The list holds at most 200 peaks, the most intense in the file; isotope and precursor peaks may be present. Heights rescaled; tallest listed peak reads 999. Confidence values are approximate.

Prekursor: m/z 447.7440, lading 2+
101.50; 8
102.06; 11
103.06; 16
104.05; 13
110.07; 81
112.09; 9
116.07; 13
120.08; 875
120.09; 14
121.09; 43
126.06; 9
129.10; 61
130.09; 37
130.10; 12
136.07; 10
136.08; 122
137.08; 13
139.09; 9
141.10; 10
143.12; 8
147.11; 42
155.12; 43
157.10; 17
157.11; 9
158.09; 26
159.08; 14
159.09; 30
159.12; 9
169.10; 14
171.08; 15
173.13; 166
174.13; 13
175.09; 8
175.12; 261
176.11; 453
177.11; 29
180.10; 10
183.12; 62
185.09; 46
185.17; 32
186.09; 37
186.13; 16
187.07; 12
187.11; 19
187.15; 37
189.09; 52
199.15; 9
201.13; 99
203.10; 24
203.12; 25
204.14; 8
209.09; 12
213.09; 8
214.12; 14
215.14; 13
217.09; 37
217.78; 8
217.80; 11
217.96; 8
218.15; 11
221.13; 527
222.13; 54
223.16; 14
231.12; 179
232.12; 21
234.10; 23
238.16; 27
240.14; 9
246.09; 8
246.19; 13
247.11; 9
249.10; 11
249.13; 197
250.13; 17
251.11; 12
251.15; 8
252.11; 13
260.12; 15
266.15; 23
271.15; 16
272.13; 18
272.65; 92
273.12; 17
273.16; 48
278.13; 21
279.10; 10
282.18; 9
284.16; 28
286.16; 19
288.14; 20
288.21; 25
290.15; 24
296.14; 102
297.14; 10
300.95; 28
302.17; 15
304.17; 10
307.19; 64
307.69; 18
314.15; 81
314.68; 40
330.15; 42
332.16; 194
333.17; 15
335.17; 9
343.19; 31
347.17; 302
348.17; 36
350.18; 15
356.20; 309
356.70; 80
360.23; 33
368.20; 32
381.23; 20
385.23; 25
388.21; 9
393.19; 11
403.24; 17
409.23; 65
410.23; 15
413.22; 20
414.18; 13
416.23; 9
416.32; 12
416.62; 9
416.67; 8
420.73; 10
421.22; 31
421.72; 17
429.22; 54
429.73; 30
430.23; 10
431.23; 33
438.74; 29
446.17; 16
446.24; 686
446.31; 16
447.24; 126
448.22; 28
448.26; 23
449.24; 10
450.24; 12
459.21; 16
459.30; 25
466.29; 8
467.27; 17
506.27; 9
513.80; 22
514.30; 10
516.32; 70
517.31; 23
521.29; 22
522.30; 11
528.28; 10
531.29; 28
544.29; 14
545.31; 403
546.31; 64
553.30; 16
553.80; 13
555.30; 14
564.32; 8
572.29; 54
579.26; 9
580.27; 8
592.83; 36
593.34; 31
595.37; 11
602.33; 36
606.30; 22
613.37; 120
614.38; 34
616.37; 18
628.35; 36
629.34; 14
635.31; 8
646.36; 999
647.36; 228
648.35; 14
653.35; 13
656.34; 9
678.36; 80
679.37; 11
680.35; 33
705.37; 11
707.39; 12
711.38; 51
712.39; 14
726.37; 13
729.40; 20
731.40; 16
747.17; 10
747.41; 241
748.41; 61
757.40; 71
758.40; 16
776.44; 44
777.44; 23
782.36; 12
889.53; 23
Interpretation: FTTVVGDR
Match confidence: 99%
Monoisotopic mass: 893.4607 Da; Intensity explained: 53%; Bonds covered: 6 of 7; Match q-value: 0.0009; Protein's organism: Leuconostoc gasicomitatum; Measured neutral mass: 893.473 Da; Order not shown by the fragments: none
Peaks accounted for: y1 at 175.12, y2 at 290.15, y3 at 347.17, y5 at 545.31, y5++ at 273.16, y6 at 646.36, y7 at 747.41, b2 at 249.13, b3 at 350.18, y1-H2O at 157.11, y1-NH3 at 158.09, y2-NH3 at 273.12, y3-NH3 at 330.15, y4-NH3 at 429.22, y5-NH3 at 528.28, y6-H2O at 628.35, y6-NH3 at 629.34, y6-H2O++ at 314.68, y7-H2O at 729.40, b2-H2O at 231.12, b3-H2O at 332.16, b4-H2O at 431.23, a2 at 221.13, parent-H2O++ at 438.74, int VG-CO at 129.10, int VG at 157.10, int TV-CO at 173.13, int TV-H2O at 183.12, int TT-H2O at 185.09, int VV at 199.15, int TV at 201.13, int TT at 203.10, int VGD at 272.13, int TTV-H2O at 284.16, int TTV at 302.17, imm. R-NH3 at 112.09, imm. F at 120.08, imm. F M+1 at 121.09, int TV-CO M+1 at 174.13, a2 M+1 at 222.13, b2-H2O M+1 at 232.12, b2 M+1 at 250.13, b3-H2O M+1 at 333.17, y3 M+1 at 348.17, y5 M+1 at 546.31, y6 M+1 at 647.36, y7 M+1 at 748.41

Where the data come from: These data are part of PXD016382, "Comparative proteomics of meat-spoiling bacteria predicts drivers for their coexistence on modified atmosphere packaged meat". The sample: material: bacterial cells; medium: meat simulation medium; time: exponential growth phase. Enzyme: trypsin. Instrument and fragmentation method: Q Exactive HF-X, HCD.